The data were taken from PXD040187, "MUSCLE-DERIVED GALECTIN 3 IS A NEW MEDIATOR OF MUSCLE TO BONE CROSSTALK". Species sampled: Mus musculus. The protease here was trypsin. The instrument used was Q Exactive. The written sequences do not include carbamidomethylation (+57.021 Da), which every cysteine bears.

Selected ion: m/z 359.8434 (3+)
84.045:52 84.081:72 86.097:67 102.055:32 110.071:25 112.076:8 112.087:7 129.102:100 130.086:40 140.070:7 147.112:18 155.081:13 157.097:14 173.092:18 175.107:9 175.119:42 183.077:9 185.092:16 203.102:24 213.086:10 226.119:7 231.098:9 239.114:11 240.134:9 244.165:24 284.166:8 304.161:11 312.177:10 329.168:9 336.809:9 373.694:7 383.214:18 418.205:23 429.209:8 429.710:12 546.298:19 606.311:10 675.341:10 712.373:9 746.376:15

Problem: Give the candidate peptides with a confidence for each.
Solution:
  TTEAEKNER [99%]

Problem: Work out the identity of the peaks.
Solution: imm. E-H2O (84.05), imm. K-NH3 (84.08), imm. E (102.06), imm. R-NH3 (112.09), a2 (175.11), y1 (175.12), b2-H2O (185.09), b2 (203.10), y2 (304.16), y5-H2O++ (329.17), y6++ (373.69), y3 (418.21), y7-H2O++ (429.21), y4 (546.30), y5 (675.34), y6 (746.38)

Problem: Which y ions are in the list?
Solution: y1, y2, y3, y4, y5 and y6.

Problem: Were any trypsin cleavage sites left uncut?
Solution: 1, located after K6.